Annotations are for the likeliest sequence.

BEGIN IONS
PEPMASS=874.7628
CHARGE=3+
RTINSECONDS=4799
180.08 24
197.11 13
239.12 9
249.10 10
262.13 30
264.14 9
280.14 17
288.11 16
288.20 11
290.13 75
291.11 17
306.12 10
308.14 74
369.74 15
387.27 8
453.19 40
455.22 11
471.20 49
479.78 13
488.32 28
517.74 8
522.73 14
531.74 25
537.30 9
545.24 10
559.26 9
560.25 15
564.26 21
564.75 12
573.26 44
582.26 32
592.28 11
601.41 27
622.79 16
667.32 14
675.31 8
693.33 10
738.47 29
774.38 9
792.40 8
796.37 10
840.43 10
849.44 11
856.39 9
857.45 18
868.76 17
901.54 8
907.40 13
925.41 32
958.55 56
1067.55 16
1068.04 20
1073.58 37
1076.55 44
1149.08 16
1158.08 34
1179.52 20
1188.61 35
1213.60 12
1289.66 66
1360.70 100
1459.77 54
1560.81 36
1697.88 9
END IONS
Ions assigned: y2 +LR (288.20) | y3 +V (387.27) | y4 +T (488.32) | y5 +L (601.41) | y6 +H (738.47) | y6^2+ (369.74) | y7 +Y (901.54) | y8 +G (958.55) | y8^2+ (479.78) | y9 +D (1073.58) | y9^2+ (537.30) | y10 +D (1188.61) | y11 +T (1289.66) | y12 +A (1360.70) | y13 +V (1459.77) | y14 +T (1560.81) | y15 +H (1697.88) | y15^2+ (849.44) | y19^2+ (1076.55) | y20^2+ +Y (1158.08) | b1 +[+42.0106]-H (180.08) | b2 +Q (308.14) | b3 +Y (471.20) | b5 +PV (667.32) | b6 +E (796.37) | b7 +E (925.41) | b8^2+ +H (531.74) | b9^2+ +T (582.26) | y15-18^2+ (840.43) | y19-18^2+ (1067.55) | y19-17^2+ (1068.04) | y20-18^2+ (1149.08) | y21-17^2+ (1213.60) | b2-18 (290.13) | b3-18 (453.19) | b7-18 (907.40) | b8-18^2+ (522.73) | b9-18^2+ (573.26) | b10-18^2+ (622.79) | a2 (280.14) | parent-18^3+ (868.76) | internal HT (239.12) | internal PVEE (455.22) | internal PVEEH (592.28) | internal PVEEHT (693.33)
Possible sequences: {"[+42.0106]-HQYPVEEHTVATDDGYHLTVLR": "90%"}
Mods: acetylation on the N-terminus; Monoisotopic mass: 2621.2510 Da; Error: +5.9 ppm; Matched intensity: 83%; Bond coverage: 19 of 21; Source protein: Egg-specific protein (693022, Q17219); Position in protein: 199-220; Taxon: Bombyx mori; Observed mass: 2621.267 Da; Order taken from the database: P4-V5, L21-R22

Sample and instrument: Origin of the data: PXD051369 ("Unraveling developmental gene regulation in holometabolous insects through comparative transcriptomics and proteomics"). Sample organism: Bombyx mori. Sample details: material: whole animal; time: egg, freshly laid (white); stage: egg. The digesting enzyme was trypsin. Fragment spectra were generated by HCD and measured on Orbitrap Exploris 480.